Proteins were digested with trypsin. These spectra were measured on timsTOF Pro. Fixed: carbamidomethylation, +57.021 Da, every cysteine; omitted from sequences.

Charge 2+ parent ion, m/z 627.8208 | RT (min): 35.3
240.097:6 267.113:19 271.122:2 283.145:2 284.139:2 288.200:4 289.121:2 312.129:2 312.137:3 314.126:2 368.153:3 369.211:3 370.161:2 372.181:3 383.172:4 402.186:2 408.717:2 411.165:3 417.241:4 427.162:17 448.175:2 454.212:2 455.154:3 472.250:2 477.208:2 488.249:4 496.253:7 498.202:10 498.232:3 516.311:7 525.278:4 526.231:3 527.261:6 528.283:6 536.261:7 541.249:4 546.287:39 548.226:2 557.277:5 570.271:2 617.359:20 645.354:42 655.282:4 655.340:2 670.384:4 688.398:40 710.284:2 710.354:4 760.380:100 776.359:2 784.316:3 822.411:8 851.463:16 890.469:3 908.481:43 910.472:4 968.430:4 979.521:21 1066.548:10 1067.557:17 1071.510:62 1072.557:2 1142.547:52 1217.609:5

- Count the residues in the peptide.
  Its length is 12 residues.

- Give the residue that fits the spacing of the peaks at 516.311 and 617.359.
  The gap comes to 101.048. The residue that fits is threonine (T), residue mass 101.048.

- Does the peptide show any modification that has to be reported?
  No, none to report.

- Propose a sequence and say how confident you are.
  TSSAGYATLVER
Posterior probability: 99%

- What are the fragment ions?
  y4 516.311 | y5 617.359 | y6 688.398 | y7 851.463 | y8 908.481 | y9 979.521 | y10 1066.548 | y6-H2O 670.384 | y8-H2O 890.469

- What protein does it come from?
  Alpha-2-macroglobulin-like (LOC113058413, A0A6P6LBR4, Carassius auratus), residues 1366 to 1377; number of other genes with the same peptide: 1.

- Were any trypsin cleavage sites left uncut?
  Missed cleavages: none.